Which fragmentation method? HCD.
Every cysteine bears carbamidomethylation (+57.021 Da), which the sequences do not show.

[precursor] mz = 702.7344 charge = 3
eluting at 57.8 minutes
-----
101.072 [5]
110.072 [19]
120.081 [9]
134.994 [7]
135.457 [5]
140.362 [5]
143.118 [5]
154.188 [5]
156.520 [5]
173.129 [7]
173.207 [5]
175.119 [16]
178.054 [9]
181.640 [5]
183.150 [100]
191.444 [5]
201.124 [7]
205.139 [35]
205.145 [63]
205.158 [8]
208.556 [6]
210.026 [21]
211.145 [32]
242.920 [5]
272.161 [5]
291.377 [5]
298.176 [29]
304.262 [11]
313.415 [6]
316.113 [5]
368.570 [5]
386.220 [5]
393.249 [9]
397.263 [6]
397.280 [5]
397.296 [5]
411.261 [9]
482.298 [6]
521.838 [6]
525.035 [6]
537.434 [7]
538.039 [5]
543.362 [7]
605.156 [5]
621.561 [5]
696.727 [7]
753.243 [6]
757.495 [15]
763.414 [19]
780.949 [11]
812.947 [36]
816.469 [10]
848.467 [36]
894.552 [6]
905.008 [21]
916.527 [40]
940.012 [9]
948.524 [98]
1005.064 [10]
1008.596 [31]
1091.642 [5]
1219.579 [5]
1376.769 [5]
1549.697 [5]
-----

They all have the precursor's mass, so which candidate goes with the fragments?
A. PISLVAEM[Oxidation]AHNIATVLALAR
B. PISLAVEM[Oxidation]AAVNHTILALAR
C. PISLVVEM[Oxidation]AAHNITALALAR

Select B (PISLAVEM[Oxidation]AAVNHTILALAR). Ion types: b and y; matched: 10 for A, 15 for B and 9 for C.

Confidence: 99%
Assigned peaks:
mz,ion
110.072,imm. H
173.129,int. IS-CO
175.119,y1+
183.150,a2+
201.124,int. IS
211.145,b2+
272.161,int. SLA
298.176,b3+
393.249,b4-H2O+
411.261,b4+
482.298,b5+
543.362,y5+
696.727,precursor-H2O+++
757.495,y7+
763.414,y14++
780.949,y15-CH4SO++
812.947,y15++
816.469,y16-CH4SO++
848.467,y16++
894.552,y8+
905.008,y17++
916.527,y18-CH4SO++
940.012,y18-NH3++
948.524,y18++
1005.064,y19++
1008.596,y9+